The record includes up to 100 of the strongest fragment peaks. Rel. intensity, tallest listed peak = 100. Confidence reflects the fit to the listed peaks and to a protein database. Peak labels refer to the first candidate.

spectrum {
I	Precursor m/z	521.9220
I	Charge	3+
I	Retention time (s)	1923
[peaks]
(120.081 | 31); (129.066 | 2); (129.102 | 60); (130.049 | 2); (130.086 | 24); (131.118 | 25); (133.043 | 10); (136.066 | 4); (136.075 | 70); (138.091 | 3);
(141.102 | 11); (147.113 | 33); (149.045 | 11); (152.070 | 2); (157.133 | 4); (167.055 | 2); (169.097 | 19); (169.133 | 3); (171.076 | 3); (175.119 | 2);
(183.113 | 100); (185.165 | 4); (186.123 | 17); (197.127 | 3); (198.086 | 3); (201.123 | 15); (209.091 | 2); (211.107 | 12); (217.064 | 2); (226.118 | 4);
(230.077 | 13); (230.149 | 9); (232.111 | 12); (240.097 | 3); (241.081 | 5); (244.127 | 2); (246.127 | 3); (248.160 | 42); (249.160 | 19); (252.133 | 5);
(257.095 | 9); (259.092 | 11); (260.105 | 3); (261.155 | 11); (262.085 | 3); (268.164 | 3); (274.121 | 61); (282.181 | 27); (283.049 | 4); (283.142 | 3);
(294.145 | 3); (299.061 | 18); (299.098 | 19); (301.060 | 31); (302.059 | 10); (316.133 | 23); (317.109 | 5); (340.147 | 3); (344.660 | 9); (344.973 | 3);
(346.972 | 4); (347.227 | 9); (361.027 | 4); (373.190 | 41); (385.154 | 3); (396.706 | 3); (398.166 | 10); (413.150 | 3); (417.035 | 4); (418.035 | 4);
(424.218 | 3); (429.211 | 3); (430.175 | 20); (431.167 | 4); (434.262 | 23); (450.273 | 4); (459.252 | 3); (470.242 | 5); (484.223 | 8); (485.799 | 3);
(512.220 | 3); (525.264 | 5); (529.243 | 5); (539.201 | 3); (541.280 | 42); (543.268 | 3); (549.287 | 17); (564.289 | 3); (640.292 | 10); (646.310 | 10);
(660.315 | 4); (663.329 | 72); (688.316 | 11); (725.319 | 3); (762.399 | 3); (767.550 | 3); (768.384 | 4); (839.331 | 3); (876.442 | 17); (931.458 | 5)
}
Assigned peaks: 147.113 y1, 248.160 y2, 347.227 y3, 434.262 y4, 549.287 y5, 663.329 y6, 762.399 y7, 876.442 y8, 484.223 y13^3, 274.121 b2, 373.190 b3, 470.242 b4, 541.280 b5, 688.316 b6, 129.102 y1-H2O, 130.086 y1-NH3, 230.149 y2-H2O, 646.310 y6-NH3, 246.127 a2, 660.315 a6, 268.164 internal VPA, 299.098 internal NDS-H2O, 316.133 internal PAM[+15.9949], 317.109 internal NDS, 430.175 internal PAM[+15.9949]N, 529.243 internal PAM[+15.9949]NV, 133.043 immonium C(cam)
Proposed sequence: LC[+57.0215]VPAM[+15.9949]NVNDSVTK - 0.99
Modifications: carbamidomethylation on C2 and oxidation on M6; Formula: C64H110N18O23S2; Theoretical neutral mass: 1562.7433 Da; Precursor error: +0.6 ppm; Matched intensity: 47%; Measured neutral mass: 1562.744 Da; Stretches of unproven order: none

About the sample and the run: Species in the dataset: Homo sapiens and Mus musculus. Protein digestion was performed with trypsin. Instrument and fragmentation method: Q Exactive HF, HCD.